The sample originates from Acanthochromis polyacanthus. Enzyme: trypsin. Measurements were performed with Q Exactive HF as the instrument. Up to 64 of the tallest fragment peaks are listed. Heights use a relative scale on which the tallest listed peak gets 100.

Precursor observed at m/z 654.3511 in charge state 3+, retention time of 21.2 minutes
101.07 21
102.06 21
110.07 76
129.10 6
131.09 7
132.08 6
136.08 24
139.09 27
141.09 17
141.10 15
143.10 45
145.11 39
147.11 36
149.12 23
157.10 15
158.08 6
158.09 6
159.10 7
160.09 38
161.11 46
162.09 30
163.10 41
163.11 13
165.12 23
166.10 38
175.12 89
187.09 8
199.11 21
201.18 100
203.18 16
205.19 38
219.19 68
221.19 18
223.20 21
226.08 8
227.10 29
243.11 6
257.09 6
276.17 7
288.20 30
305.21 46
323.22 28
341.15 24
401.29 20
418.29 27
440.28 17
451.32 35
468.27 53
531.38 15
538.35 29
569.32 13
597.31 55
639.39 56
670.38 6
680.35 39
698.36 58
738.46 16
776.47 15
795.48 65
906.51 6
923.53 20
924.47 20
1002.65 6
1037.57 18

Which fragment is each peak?
175.12 → y1
288.20 → y2
401.29 → y3
538.35 → y4
639.39 → y5
738.46 → y6
795.48 → y7
923.53 → y8
1037.57 → y9
468.27 → b1
597.31 → b2
698.36 → b3
924.47 → b5
158.09 → y1-17
906.51 → y8-17
680.35 → b3-18
440.28 → a1
569.32 → a2
670.38 → a3
129.10 → internal-GV-28
157.10 → internal-GV
199.11 → internal-TP
227.10 → internal-PE
243.11 → internal-NQ
341.15 → internal-PEN
101.07 → imm Q
102.06 → imm E
110.07 → imm H
136.08 → imm Y
305.21 → whole tag

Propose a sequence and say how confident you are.
[iTRAQ8plex]-YETPENQGVTHLLR
How sure: almost certain